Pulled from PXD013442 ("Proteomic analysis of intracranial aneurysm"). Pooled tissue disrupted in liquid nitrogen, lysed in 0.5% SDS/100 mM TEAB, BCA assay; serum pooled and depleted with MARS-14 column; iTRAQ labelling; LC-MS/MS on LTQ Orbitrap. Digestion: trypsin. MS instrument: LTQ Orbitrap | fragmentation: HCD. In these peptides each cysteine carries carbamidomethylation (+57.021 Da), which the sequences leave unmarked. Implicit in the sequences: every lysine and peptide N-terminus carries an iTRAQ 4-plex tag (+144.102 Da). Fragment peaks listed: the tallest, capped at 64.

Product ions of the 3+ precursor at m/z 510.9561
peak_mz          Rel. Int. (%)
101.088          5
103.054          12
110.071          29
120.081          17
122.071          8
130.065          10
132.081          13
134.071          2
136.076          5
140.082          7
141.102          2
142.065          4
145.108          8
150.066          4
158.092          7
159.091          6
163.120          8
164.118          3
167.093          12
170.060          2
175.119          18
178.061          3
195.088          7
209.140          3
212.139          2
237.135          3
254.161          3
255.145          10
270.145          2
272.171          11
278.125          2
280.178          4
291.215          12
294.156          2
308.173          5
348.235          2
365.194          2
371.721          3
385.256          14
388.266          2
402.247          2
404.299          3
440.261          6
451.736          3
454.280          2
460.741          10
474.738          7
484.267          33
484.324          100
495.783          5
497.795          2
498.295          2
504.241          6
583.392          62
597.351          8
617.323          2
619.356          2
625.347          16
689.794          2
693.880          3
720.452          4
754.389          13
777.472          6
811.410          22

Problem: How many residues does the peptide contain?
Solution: Its length is 12 residues.

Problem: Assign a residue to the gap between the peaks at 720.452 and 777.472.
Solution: gap=57.020; residue=glycine (G); residue mass=57.021

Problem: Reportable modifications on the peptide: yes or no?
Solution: No.

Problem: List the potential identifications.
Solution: YGFIEGHVVIPR
ID confidence: secure, 99%

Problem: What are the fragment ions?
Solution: 175.119 (y1) | 272.171 (y2) | 385.256 (y3) | 484.324 (y4) | 583.392 (y5) | 720.452 (y6) | 777.472 (y7) | 308.173 (b1) | 365.194 (b2) | 625.347 (b4) | 754.389 (b5) | 811.410 (b6) | 474.738 (b7(2+)) | 158.092 (y1-NH3) | 254.161 (y2-H2O) | 255.145 (y2-NH3) | 280.178 (a1) | 484.267 (a3) | 597.351 (a4) | 167.093 (int. GH-CO) | 195.088 (int. GH) | 209.140 (int. HV-CO) | 237.135 (int. HV) | 294.156 (int. GHV) | 110.071 (immonium H) | 120.081 (immonium F) | 136.076 (immonium Y) | 145.108 (cleaved tag)

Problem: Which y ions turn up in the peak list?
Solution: y1, y2, y3, y4, y5, y6 and y7.